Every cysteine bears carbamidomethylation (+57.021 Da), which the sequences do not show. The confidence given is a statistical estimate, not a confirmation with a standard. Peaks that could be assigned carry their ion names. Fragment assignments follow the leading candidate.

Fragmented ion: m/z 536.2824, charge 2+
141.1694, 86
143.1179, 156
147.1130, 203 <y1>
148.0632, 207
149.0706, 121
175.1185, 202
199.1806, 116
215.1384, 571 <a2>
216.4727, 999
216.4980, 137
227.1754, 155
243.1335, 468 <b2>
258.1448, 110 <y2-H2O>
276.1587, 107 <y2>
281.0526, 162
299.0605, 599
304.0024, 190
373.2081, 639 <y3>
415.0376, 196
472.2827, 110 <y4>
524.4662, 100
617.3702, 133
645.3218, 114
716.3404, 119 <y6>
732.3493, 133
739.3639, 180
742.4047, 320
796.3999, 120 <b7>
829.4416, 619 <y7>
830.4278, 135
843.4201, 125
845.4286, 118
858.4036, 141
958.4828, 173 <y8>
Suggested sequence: IELEDVPEK (confidence 0.99)
PTMs: none
Error: +0.6 ppm
Bond coverage: 7 of 8
Neutral mass: 1070.550 Da

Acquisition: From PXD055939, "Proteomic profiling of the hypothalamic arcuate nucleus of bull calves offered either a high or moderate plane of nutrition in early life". Taxon: Bos taurus. Sample conditions: material: hypothalamic arcuate nucleus. The sample was digested using trypsin. MS instrument: Q Exactive HF | fragmentation: HCD.